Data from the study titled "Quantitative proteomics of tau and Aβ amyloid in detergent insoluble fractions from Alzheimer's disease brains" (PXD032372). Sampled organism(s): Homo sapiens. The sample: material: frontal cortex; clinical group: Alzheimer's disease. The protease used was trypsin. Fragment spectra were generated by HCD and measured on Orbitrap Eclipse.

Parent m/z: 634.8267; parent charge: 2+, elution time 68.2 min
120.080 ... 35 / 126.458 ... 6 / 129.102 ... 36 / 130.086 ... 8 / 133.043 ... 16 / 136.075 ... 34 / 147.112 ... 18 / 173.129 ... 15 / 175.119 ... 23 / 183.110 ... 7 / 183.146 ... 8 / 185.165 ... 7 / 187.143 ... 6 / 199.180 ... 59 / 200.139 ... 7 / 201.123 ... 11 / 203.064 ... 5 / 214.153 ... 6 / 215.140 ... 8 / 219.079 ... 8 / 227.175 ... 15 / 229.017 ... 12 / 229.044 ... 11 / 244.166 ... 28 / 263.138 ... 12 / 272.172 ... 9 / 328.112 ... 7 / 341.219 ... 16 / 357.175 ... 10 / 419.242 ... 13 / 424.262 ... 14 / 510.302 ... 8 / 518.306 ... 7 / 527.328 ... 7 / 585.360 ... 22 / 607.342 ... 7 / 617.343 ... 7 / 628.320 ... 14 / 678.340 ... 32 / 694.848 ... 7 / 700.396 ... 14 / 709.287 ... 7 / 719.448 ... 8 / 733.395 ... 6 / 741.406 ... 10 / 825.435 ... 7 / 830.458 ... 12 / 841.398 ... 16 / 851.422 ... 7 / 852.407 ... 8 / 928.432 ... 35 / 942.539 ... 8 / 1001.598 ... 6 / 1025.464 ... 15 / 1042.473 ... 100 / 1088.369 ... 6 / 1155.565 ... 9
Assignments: 175.119: y1 +R, 272.172: y2 +P, 419.242: y3 +F, 518.306: y4 +V, 678.340: y5 +C[+57.0215], 841.398: y6 +Y, 928.432: y7 +S, 1042.473: y8 +N, 1155.565: y9 +I, 227.175: b2 +II, 341.219: b3 +N, 1025.464: y8-NH3, 199.180: a2, 120.080: Imm-F, 133.043: Imm-C(cam), 136.075: Imm-Y
Assignment: IINSYC[+57.0215]VFPR (0.99)
Calculated mass: 1267.6383 Da | Precursor mass error: +0.4 ppm | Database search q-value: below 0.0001 | Residues the ladder does not order: none